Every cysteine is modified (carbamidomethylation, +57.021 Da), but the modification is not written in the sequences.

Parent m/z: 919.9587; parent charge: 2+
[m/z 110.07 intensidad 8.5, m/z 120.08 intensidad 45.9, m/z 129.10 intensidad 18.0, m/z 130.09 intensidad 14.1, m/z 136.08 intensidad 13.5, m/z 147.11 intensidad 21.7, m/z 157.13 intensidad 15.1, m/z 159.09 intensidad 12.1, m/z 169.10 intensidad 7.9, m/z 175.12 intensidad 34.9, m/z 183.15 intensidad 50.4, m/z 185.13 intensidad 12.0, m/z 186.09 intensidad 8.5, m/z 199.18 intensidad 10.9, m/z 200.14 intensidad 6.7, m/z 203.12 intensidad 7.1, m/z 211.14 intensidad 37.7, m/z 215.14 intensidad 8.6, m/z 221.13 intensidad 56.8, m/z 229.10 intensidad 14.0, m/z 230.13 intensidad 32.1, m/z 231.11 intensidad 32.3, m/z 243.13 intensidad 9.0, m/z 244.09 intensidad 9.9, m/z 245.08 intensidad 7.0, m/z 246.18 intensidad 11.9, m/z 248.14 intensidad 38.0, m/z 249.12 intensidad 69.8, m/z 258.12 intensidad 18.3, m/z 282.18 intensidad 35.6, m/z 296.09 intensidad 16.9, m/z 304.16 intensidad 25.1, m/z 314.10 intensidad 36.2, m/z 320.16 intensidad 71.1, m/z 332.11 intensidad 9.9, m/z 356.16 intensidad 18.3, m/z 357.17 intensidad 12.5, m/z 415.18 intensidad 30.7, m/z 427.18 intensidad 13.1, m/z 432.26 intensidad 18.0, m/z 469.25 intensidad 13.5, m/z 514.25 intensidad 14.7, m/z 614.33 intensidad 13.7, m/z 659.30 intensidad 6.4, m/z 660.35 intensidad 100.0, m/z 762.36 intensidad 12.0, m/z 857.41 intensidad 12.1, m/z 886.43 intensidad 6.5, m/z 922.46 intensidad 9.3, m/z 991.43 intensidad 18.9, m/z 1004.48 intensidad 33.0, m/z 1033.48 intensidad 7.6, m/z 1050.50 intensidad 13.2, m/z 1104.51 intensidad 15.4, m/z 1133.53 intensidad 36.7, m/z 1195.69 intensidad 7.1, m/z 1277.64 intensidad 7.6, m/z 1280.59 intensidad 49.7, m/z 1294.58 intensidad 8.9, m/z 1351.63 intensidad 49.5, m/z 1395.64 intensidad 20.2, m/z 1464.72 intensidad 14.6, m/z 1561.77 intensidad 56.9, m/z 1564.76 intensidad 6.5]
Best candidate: TFALENIQFDPMWVK
Probability correct: 99%
Calculated mass: 1837.9073 Da; Error: -2.4 ppm; Matched intensity: 39%; Cleavages seen: 9 of 14
Fragment ions:
[m/z 110.07 intensidad 8.5 <none>, m/z 120.08 intensidad 45.9 <F immonium>, m/z 129.10 intensidad 18.0 <y1-H2O>, m/z 130.09 intensidad 14.1 <y1-NH3>, m/z 136.08 intensidad 13.5 <none>, m/z 147.11 intensidad 21.7 <y1>, m/z 157.13 intensidad 15.1 <none>, m/z 159.09 intensidad 12.1 <W immonium>, m/z 169.10 intensidad 7.9 <none>, m/z 175.12 intensidad 34.9 <none>, m/z 183.15 intensidad 50.4 <none>, m/z 185.13 intensidad 12.0 <none>, m/z 186.09 intensidad 8.5 <none>, m/z 199.18 intensidad 10.9 <none>, m/z 200.14 intensidad 6.7 <none>, m/z 203.12 intensidad 7.1 <none>, m/z 211.14 intensidad 37.7 <none>, m/z 215.14 intensidad 8.6 <none>, m/z 221.13 intensidad 56.8 <a2>, m/z 229.10 intensidad 14.0 <none>, m/z 230.13 intensidad 32.1 <none>, m/z 231.11 intensidad 32.3 <b2-H2O>, m/z 243.13 intensidad 9.0 <none>, m/z 244.09 intensidad 9.9 <none>, m/z 245.08 intensidad 7.0 <none>, m/z 246.18 intensidad 11.9 <y2>, m/z 248.14 intensidad 38.0 <none>, m/z 249.12 intensidad 69.8 <b2>, m/z 258.12 intensidad 18.3 <none>, m/z 282.18 intensidad 35.6 <none>, m/z 296.09 intensidad 16.9 <none>, m/z 304.16 intensidad 25.1 <none>, m/z 314.10 intensidad 36.2 <none>, m/z 320.16 intensidad 71.1 <b3>, m/z 332.11 intensidad 9.9 <none>, m/z 356.16 intensidad 18.3 <none>, m/z 357.17 intensidad 12.5 <none>, m/z 415.18 intensidad 30.7 <int PMW>, m/z 427.18 intensidad 13.1 <none>, m/z 432.26 intensidad 18.0 <y3>, m/z 469.25 intensidad 13.5 <none>, m/z 514.25 intensidad 14.7 <int PMWV>, m/z 614.33 intensidad 13.7 <none>, m/z 659.30 intensidad 6.4 <b6-NH3>, m/z 660.35 intensidad 100.0 <y5>, m/z 762.36 intensidad 12.0 <none>, m/z 857.41 intensidad 12.1 <none>, m/z 886.43 intensidad 6.5 <none>, m/z 922.46 intensidad 9.3 <y7>, m/z 991.43 intensidad 18.9 <none>, m/z 1004.48 intensidad 33.0 <none>, m/z 1033.48 intensidad 7.6 <y8-NH3>, m/z 1050.50 intensidad 13.2 <y8>, m/z 1104.51 intensidad 15.4 <none>, m/z 1133.53 intensidad 36.7 <none>, m/z 1195.69 intensidad 7.1 <none>, m/z 1277.64 intensidad 7.6 <y10>, m/z 1280.59 intensidad 49.7 <none>, m/z 1294.58 intensidad 8.9 <none>, m/z 1351.63 intensidad 49.5 <none>, m/z 1395.64 intensidad 20.2 <none>, m/z 1464.72 intensidad 14.6 <none>, m/z 1561.77 intensidad 56.9 <none>, m/z 1564.76 intensidad 6.5 <none>]

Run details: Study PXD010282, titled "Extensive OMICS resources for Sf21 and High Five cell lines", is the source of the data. Species listed for the study: Spodoptera frugiperda and Trichoplusia ni. Sample details: strain: Sf21; material: cells; extract: tryptic peptides, high pH reversed-phase prefractionated; method: MaxQuant Andromeda peak list, HCD FTMS. Digestion of the proteins employed trypsin. Charge deconvolution was applied to those fragments whose charge was readable.